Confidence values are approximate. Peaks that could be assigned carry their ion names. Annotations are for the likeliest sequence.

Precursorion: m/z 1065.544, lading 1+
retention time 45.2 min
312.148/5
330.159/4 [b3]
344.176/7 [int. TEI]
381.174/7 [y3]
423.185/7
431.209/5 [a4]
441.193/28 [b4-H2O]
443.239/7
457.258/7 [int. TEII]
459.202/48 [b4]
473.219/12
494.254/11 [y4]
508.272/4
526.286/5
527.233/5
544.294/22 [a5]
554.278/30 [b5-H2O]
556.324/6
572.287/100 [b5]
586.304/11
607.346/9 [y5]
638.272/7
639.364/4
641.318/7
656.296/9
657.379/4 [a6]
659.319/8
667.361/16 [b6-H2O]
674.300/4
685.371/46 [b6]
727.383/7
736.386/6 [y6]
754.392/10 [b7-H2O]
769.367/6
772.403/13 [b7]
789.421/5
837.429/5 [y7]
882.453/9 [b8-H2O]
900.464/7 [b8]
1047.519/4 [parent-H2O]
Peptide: EVTEIISQF [99%]
Explained intensity: 77%
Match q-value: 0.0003
Protein match: A-kinase anchor protein 9 (AKAP9, Q99996)
Position in protein: 2816-2824
Protein's organism: Homo sapiens
Neutral mass: 1064.537 Da
Residues the ladder does not order: E1-V2

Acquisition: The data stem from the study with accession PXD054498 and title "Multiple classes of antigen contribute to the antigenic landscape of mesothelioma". The sample was prepared from Homo sapiens. Sample conditions: material: pleural effusion cells; clinical group: epithelioid malignant pleural mesothelioma; extract: HLA class I peptides (W6/32 immunoprecipitation). Measurement was carried out with no protease digestion. Instrument of acquisition: Bruker Daltonics timsTOF series.